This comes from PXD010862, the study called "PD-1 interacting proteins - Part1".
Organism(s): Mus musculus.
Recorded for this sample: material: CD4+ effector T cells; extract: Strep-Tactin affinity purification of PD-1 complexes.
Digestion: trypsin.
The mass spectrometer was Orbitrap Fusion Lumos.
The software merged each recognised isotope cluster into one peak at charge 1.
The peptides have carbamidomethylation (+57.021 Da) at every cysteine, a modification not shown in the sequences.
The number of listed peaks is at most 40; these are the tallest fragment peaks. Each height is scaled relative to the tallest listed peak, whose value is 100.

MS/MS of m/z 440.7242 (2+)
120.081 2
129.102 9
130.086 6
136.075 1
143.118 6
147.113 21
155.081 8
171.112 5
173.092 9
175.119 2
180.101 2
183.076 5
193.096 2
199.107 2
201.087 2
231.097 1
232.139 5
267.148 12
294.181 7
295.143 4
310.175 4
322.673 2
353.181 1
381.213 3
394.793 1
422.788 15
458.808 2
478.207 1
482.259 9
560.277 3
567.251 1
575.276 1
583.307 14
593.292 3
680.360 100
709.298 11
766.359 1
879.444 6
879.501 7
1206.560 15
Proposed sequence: EAPTTAYK - confident
Modifications: none
Bonds covered: 6 of 7
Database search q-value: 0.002
Protein's organism: Mus musculus
Precursor neutral mass: 879.434 Da
Cleavage: one end was not made by the enzyme
Residues the ladder does not order: E1-A2
Assigned peaks:
y1	147.113
y2	310.175
y3	381.213
y4	482.259
y5	583.307
y6	680.360
b2	201.087
y1-H2O	129.102
y1-NH3	130.086
b2-H2O	183.076
a2	173.092
internal-PT-CO	171.112
internal-PT	199.107
imm(Y)	136.075